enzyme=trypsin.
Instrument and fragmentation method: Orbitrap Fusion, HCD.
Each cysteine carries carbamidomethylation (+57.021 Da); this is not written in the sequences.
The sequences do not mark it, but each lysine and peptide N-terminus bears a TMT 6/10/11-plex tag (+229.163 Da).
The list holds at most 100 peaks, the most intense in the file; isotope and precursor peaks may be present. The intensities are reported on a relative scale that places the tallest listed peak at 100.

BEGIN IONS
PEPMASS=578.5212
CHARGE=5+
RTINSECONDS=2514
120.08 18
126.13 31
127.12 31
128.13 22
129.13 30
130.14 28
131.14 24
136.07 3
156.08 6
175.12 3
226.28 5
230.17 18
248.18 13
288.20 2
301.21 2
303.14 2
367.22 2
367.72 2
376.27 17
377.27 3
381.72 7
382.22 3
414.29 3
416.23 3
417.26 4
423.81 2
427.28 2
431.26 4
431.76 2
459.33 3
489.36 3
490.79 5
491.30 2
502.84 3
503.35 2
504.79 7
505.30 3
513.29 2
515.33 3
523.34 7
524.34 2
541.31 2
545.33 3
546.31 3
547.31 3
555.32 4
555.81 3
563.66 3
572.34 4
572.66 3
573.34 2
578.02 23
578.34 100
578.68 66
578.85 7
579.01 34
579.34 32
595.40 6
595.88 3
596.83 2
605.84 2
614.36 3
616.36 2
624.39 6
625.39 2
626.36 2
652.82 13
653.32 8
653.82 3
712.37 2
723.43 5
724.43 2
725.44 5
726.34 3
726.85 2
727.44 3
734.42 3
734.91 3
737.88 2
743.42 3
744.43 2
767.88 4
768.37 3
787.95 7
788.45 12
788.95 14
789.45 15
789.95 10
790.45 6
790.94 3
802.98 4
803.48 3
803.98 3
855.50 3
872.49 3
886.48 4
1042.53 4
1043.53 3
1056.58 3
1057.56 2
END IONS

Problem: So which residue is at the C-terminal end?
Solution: Lysine, K.

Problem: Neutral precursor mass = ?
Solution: 2887.570 Da; that is (m/z − 1.00728) times 5.

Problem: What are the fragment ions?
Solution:
376.27: y1
423.81: y3^2+
459.33: y4^2+
502.84: y5^2+
652.82: b7^2+
726.34: b8^2+
1056.58: b5-H2O
1057.56: b5-NH3
767.88: b9-H2O^2+
120.08: Imm-F
230.17: tag ion
126.13: tag reporter
127.12: tag reporter
128.13: tag reporter
129.13: tag reporter
130.14: tag reporter
131.14: tag reporter
377.27: y1 13C
503.35: y5^2+ 13C
653.32: b7^2+ 13C
653.82: b7^2+ 13C2
726.85: b8^2+ 13C
768.37: b9-H2O^2+ 13C

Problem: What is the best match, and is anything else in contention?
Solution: KEENDDDFTFGQSALKK (confidence 95%)

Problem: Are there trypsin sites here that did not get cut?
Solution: Total missed: 2 (after K1 and K16).

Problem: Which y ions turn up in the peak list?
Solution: y1, y3, y4 and y5.